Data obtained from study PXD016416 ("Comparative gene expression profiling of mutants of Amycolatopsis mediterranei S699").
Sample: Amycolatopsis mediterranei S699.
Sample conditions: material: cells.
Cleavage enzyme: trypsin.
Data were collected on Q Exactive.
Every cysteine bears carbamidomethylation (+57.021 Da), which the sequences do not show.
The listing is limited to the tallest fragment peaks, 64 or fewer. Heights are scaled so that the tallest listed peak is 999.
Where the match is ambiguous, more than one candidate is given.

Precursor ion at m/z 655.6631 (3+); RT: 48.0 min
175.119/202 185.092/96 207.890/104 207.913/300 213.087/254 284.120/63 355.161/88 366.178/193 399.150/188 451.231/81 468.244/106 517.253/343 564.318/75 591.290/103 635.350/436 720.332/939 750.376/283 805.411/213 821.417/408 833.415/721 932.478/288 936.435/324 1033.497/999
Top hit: IDHPGAEIVPDADALFER (very strong)
Modifications: none; Monoisotopic mass: 1963.9640 Da; Intensity explained: 90%; Bonds covered: 12 of 17; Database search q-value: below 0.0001; Precursor neutral mass: 1963.967 Da
Fragment assignments: 175.119 = y1+ | 451.231 = y3+ | 564.318 = y4+ | 635.350 = y5+ | 750.376 = y6+ | 821.417 = y7+ | 936.435 = y8+ | 1033.497 = y9+ | 517.253 = y9++ | 366.178 = b3+ | 591.290 = b6+ | 720.332 = b7+ | 833.415 = b8+ | 932.478 = b9+ | 185.092 = int. PD-CO | 213.087 = int. PD | 355.161 = int. PGAE | 399.150 = int. PDAD | 468.244 = int. PGAEI